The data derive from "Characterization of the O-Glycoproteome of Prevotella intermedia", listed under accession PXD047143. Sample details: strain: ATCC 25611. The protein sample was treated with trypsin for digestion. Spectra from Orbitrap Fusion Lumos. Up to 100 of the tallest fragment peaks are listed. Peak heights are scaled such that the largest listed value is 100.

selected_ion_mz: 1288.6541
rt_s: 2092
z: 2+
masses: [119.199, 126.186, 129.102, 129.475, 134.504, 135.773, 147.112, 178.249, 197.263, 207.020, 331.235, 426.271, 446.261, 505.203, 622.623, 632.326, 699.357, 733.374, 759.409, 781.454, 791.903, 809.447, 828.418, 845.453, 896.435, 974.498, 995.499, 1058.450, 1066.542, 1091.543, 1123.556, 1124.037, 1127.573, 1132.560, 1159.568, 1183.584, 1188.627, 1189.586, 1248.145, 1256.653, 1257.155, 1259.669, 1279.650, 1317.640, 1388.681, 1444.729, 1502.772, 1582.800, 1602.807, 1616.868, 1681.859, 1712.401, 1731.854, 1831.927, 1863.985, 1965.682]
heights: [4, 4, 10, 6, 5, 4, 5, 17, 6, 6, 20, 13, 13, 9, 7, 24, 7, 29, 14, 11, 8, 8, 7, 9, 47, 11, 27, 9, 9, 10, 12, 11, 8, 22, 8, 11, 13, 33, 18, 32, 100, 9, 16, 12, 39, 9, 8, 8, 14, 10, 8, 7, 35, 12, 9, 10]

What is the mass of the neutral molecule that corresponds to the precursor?
First m/z − 1.00728, then × 2: 2575.294 Da.

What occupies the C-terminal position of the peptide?
Lysine, K.

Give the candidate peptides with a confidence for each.
KLTM(ox)QQVETIAQGHVYTGEDALK
How sure: 99%

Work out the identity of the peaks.
129.102 → y1-H2O
147.112 → y1
331.235 → y3
426.271 → b4-CH4SO
446.261 → y4
632.326 → y6
733.374 → y7
781.454 → b7-CH4SO
828.418 → b7-NH3
845.453 → b7
896.435 → y8
974.498 → b8
995.499 → y9
1132.560 → y10
1188.627 → b10
1189.586 → y11
1256.653 → p-CH4SO^2
1259.669 → b11
1279.650 → p-H2O^2
1317.640 → y12
1388.681 → y13
1444.729 → b13
1602.807 → y15
1616.868 → b15-CH4SO
1731.854 → y16

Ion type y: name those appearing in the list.
y1, y3, y4, y6, y7, y8, y9, y10, y11, y12, y13, y15 and y16.